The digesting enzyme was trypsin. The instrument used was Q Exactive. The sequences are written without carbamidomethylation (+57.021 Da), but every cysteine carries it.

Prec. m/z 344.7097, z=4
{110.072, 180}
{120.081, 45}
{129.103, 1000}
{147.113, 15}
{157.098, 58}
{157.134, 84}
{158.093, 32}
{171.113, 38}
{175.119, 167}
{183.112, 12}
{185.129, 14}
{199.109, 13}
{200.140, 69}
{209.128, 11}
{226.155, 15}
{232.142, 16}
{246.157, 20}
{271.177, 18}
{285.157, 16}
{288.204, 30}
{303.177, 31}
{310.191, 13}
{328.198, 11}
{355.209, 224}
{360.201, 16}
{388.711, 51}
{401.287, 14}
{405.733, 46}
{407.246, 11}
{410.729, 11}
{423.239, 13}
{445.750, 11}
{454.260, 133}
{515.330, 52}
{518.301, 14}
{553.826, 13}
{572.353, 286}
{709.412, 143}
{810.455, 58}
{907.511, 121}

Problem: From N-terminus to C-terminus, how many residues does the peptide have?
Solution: The peptide is 13 residues long.

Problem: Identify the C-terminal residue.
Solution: Arginine, symbol R.

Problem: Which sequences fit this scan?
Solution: GVLAKPTHGNIIR, firm, 99%

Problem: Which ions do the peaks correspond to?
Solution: 110.072 = H immonium | 129.103 = a2 | 157.098 = b2 | 157.134 = LA-CO internal | 158.093 = y1-NH3 | 171.113 = PT-CO internal | 175.119 = y1 | 185.129 = LA internal | 199.109 = PT internal | 200.140 = AK internal | 226.155 = b5-H2O++ | 271.177 = y2-NH3 | 285.157 = GNI internal | 288.204 = y2 | 303.177 = y8+++ | 355.209 = y6++ | 401.287 = y3 | 405.733 = y7++ | 407.246 = y11+++ | 445.750 = y8-NH3++ | 454.260 = y8++ | 515.330 = y4 | 518.301 = y9++ | 553.826 = y10++ | 572.353 = y5 | 709.412 = y6 | 810.455 = y7 | 907.511 = y8